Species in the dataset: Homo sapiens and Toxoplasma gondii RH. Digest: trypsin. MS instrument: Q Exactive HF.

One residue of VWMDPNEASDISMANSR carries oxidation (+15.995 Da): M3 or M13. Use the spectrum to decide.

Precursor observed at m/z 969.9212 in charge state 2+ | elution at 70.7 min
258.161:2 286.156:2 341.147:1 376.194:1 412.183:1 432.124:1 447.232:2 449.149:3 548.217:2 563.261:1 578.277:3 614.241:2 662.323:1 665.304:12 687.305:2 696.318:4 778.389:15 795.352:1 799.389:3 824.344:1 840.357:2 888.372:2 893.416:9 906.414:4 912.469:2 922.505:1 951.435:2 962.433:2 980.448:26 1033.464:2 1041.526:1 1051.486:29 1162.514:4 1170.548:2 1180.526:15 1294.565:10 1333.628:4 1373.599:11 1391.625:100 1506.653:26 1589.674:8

M3 fits y9 at 980.448, y10 at 1051.486 and y13 at 1391.625; the alternative, M13, fails to. With the modification at M3, the peptide reads VWM(ox)DPNEASDISMANSR.

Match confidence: secure
Annotation:
258.161  a2
286.156  b2
341.147  PNE internal
376.194  y3
412.183  PNEA internal
447.232  y4
449.149  WM(ox)D internal
548.217  b4
578.277  y5
614.241  PNEASD internal
665.304  y6
687.305  y13-H2O²⁺
696.318  y13²⁺
778.389  y7
893.416  y8
962.433  y9-H2O
980.448  y9
1051.486  y10
1162.514  y11-H2O
1180.526  y11
1294.565  y12
1391.625  y13
1506.653  y14